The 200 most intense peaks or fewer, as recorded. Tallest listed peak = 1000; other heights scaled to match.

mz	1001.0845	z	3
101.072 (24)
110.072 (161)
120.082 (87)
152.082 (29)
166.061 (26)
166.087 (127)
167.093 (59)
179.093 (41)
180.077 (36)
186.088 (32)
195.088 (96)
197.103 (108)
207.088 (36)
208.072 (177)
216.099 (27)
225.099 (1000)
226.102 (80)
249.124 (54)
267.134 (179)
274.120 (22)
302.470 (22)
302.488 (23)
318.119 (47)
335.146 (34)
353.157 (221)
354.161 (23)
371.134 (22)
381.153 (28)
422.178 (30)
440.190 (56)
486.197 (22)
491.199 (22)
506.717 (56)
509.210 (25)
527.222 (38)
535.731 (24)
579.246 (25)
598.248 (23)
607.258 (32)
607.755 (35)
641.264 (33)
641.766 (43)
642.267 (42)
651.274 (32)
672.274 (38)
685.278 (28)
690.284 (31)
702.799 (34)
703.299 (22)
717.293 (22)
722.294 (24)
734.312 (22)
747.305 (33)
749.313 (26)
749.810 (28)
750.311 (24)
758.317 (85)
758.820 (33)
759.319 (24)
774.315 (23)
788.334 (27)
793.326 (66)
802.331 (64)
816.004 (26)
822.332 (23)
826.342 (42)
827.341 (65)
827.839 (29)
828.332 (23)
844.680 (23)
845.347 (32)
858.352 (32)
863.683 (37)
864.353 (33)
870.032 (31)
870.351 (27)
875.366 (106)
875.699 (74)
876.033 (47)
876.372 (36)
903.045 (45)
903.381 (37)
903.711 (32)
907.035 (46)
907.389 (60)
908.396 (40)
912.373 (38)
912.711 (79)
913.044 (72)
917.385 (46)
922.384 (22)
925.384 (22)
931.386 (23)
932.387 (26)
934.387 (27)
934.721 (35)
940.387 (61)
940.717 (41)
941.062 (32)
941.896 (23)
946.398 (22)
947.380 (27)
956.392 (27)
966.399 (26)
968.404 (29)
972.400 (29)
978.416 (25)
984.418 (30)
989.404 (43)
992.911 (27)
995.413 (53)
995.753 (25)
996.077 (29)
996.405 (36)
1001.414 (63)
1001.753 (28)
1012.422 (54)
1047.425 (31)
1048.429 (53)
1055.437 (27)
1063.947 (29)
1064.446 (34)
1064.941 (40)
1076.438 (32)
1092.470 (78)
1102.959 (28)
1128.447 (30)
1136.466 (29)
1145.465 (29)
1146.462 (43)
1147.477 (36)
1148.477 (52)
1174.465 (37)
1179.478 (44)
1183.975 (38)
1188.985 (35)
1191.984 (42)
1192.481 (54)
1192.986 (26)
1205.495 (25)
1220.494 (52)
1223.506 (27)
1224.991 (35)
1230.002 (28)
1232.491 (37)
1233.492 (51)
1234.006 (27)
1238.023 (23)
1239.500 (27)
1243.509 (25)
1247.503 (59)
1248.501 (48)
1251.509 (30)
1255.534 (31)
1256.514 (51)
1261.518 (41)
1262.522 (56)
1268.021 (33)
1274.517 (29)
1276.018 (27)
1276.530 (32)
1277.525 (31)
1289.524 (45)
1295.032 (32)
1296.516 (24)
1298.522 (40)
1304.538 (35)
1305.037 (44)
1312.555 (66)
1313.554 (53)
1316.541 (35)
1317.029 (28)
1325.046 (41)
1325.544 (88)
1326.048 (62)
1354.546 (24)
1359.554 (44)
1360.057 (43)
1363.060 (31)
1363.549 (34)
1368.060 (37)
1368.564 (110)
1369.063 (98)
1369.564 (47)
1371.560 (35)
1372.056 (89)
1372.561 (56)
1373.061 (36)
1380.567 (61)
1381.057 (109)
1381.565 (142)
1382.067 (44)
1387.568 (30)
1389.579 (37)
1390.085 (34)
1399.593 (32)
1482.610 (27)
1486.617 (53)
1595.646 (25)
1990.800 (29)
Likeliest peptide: SHQSSYGQHGSGSSQSSGYGQHGSSSGQTF
Match probability: 0.99
Formula: C121H173N41O50
Error: +2.1 ppm
Explained intensity: 53%
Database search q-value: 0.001
Protein: Filaggrin-2 (FLG2, Q5D862)
Taxon: Homo sapiens
Measured neutral mass: 3000.232 Da
Peak identities: 225.099: b2; 353.157: b3; 267.134: y2; 110.072: H immonium; 1381.565: y28-NH3^2 2nd isotope; 166.087: y1; 1368.564: b28^2 isotope; 1381.057: y28-NH3^2 isotope; 197.103: a2; 875.366: b8; 1369.063: b28^2 2nd isotope; 195.088: internal HG; 1325.544: y27^2 isotope; 120.082: F immonium; 758.317: b15^2; 226.102: b2 isotope; 1092.470: y11; 793.326: b16-NH3^2; 1312.555: y13; 1326.048: y27^2 2nd isotope; 1380.567: y28-NH3^2; 907.389: y9; 167.093: internal HG-CO; 506.717: b9^2; 440.190: b4; 1012.422: b9; 249.124: y2-H2O; 1486.617: y15; 1313.554: y13 isotope; 995.413: y21^2; 1369.564: b28^2 3rd isotope; 1359.554: b28-NH3^2; 1179.478: b24-H2O^2; 1382.067: y28-NH3^2 3rd isotope; 641.766: b13-H2O^2; 1360.057: b28-NH3^2 isotope; 642.267: b13-H2O^2 isotope; 1325.046: y27^2; 1064.941: y22^2 2nd isotope; 908.396: y9 isotope; 672.274: b6-H2O; 527.222: b5; 1368.060: b28^2; 876.372: b8 isotope; 207.088: b2-H2O; 1316.541: y27-NH3^2; 607.755: b12^2 isotope; 1064.446: y22^2 isotope; 335.146: b3-H2O; 758.820: b15^2 isotope; 747.305: b7; 607.258: b12^2; 186.088: internal GQ; 1295.032: b27-H2O^2; 1399.593: y14; 845.347: b17^2; 690.284: b6; 1255.534: y12; 1387.568: b14; 422.178: b4-H2O; 1063.947: y22^2; 1136.466: b23-NH3^2; 749.810: b15-H2O^2 isotope; 685.278: b14-H2O^2; 1055.437: y22-NH3^2; 216.099: internal QS; 749.313: b15-H2O^2; 509.210: b5-H2O; 101.072: Q immonium; 759.319: b15^2 2nd isotope; 750.311: b15-H2O^2 2nd isotope; 1238.023: y25^2; 598.248: b12-H2O^2; 354.161: b3 isotope

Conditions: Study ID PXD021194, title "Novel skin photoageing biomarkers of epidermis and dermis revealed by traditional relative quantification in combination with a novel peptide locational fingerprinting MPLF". The sample material stems from Homo sapiens. The study asks how chronic sun exposure (photoageing) changes the proteome of human skin epidermis and dermis. Full-thickness biopsies from photoexposed forearm and photoprotected buttock of aged healthy volunteers were separated into epidermis and dermis. The samples were analysed by label-free proteomics using MS1 abundance and peptide location fingerprinting. The sample: material: skin epidermis. The sample was digested using trypsin. The fragmentation method was HCD, and the measurements were made on Q Exactive.